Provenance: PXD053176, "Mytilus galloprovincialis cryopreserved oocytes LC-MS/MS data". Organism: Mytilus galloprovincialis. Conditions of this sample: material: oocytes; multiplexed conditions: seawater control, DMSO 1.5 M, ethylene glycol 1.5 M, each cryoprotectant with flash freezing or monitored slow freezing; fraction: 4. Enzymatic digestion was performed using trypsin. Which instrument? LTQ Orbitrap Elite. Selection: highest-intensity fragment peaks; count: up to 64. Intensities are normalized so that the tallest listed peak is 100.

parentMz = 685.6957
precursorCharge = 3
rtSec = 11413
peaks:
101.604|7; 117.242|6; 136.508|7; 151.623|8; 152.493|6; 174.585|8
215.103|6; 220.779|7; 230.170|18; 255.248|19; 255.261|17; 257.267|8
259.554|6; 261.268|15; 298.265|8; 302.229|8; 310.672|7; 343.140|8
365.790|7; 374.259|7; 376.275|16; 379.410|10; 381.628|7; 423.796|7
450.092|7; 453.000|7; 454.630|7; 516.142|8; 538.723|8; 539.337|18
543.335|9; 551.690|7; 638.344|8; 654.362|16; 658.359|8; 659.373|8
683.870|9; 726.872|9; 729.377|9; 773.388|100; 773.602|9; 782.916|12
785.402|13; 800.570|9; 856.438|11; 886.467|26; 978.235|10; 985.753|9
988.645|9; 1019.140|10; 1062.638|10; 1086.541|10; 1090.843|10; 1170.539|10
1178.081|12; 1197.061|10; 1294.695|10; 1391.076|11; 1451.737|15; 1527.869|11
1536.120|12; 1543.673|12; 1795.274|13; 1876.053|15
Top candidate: (+229.16)-VDVDDLAEIAMDYK(+229.16)
Confidence: high, 99%
PTMs: a TMT 6/10/11-plex tag on the N-terminus and a TMT 6/10/11-plex tag on K14; Monoisotopic mass: 2054.0648 Da; Matched intensity: 33%; Bond coverage: 10 of 13
Ions assigned: 230.170 (tag ion); 376.275 (y1); 539.337 (y2); 543.335 (b3); 654.362 (y3); 658.359 (b4); 773.388 (b5); 785.402 (y4); 856.438 (y5); 886.467 (b6); 1086.541 (b8)